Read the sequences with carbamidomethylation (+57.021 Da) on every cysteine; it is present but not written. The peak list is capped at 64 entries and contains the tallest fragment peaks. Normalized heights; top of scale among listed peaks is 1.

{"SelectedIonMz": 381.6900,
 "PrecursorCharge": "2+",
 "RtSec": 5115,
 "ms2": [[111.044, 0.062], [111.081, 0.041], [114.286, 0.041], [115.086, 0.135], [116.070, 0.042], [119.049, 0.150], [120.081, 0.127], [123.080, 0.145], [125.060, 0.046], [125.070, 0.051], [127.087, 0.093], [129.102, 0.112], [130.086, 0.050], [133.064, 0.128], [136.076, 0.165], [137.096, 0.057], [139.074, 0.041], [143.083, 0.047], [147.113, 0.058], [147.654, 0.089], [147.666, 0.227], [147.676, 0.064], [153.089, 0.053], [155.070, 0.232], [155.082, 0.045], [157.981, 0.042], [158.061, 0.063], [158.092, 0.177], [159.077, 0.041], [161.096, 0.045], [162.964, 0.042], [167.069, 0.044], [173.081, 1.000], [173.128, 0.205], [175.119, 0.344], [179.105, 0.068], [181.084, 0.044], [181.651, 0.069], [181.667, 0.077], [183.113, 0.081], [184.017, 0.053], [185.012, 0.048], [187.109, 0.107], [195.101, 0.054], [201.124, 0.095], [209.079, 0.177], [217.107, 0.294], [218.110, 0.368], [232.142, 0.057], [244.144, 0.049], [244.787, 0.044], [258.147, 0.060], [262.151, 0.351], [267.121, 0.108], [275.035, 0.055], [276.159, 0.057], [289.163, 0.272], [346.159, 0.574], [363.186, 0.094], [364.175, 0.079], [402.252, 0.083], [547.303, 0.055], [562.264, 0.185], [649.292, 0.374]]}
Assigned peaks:
mz,ion
158.092,y1-NH3
173.128,a2
175.119,y1
183.113,b2-H2O
201.124,b2
244.144,y2-H2O
258.147,b3
262.151,y2
562.264,y5
649.292,y6
Peptide: LSGQDSR, probability 0.95
Mods: none; Chemical formula: C29H51N11O13; Theoretical neutral mass: 761.3668 Da; Matched intensity: 23%; Bond coverage: 5 of 6; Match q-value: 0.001; Protein match: Multifunctional 2-oxoglutarate metabolism enzyme (kgd, P9WIS5)

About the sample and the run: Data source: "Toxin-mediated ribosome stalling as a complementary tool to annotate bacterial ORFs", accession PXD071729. Sample organism: Mycobacterium tuberculosis H37Rv. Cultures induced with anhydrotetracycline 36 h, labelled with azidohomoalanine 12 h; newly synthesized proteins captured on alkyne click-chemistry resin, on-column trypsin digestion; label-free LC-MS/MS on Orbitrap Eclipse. Digestion was done with trypsin. Spectrometer: Orbitrap Eclipse.